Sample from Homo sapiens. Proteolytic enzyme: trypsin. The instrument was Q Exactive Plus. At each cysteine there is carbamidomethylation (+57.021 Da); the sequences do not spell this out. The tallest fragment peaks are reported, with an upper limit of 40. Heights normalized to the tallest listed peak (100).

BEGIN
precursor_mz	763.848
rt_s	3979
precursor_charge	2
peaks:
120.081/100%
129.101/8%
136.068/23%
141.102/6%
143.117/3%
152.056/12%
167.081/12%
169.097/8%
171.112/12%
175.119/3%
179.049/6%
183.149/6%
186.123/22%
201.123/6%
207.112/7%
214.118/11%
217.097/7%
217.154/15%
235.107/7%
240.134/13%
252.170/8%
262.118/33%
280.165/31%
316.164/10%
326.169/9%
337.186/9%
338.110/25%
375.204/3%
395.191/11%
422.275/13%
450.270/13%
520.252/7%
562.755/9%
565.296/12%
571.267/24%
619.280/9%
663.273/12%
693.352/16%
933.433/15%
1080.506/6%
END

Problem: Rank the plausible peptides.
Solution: VAS(ph)PLDQNGSFNVV (secure)

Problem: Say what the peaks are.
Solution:
m/z 120.081: immonium F
m/z 143.117: a(2)
m/z 171.112: b(2)
m/z 186.123: int NV-CO
m/z 207.112: int SF-CO
m/z 214.118: int NV
m/z 217.097: int SF-H2O
m/z 217.154: y(2)
m/z 235.107: int SF
m/z 240.134: b(3)-H3PO4
m/z 262.118: int FN
m/z 326.169: int PLD
m/z 337.186: b(4)-H3PO4
m/z 338.110: b(3)
m/z 450.270: b(5)-H3PO4
m/z 565.296: y(5)
m/z 663.273: b(6)
m/z 693.352: b(7)-H3PO4

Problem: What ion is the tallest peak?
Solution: Identity of m/z 120.081: immonium F - the immonium ion of phenylalanine.

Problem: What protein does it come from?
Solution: MAX gene-associated protein (MGA, Q8IWI9), residues 367 to 380.